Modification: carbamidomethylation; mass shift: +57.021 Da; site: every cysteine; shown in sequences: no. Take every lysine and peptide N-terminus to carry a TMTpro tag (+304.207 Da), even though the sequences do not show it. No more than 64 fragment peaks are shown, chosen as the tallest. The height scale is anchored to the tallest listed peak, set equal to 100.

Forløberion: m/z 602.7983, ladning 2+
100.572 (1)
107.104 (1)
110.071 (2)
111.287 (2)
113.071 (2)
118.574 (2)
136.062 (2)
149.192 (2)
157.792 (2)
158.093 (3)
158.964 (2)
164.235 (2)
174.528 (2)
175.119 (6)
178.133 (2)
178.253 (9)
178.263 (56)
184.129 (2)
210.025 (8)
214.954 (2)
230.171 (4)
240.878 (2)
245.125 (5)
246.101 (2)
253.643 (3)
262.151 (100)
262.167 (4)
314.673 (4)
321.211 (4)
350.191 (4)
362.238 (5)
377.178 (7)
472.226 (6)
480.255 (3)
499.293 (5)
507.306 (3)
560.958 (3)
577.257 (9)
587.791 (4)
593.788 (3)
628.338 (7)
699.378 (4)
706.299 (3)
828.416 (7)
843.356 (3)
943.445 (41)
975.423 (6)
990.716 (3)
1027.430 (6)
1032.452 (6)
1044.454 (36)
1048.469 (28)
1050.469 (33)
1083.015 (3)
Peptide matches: {"GHEAEDSR": 0.99}
Modified residues: only the fixed ones | Molecular formula: C42[13C]7H78N14[15N]2O19 | Precursor mass error: +1.3 ppm | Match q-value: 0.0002 | Source protein: Oxysterol-binding protein 1 (Osbp, Q3B7Z2) | Residues: 668-675 | Neutral mass: 1203.582 Da
Fragment annotation:
- 110.07: immonium H
- 158.09: y1-NH3
- 175.12: y1
- 245.13: y2-NH3
- 262.15: y2
- 350.19: b4²⁺
- 362.24: b1
- 377.18: y3
- 472.23: b6²⁺
- 499.29: b2
- 577.26: y5
- 593.79: p-H2O²⁺
- 628.34: b3
- 699.38: b4
- 706.30: y6
- 828.42: b5
- 843.36: y7
- 943.45: b6

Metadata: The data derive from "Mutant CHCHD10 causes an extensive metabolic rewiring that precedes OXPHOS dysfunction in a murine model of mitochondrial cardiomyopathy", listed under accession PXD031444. Sampled organism(s): Mus musculus. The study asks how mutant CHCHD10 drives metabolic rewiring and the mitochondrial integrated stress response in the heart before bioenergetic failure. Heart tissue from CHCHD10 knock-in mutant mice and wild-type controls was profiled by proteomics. Heart tissue was minced, homogenized and lysed in 9 M urea, 50 mM Tris pH 8 with phosphatase and protease inhibitors. LC-MS/MS was run on an Orbitrap Fusion Lumos. Conditions of this sample: material: heart. The digestion used trypsin. Instrument used: Orbitrap Fusion Lumos. Fragmentation used: HCD.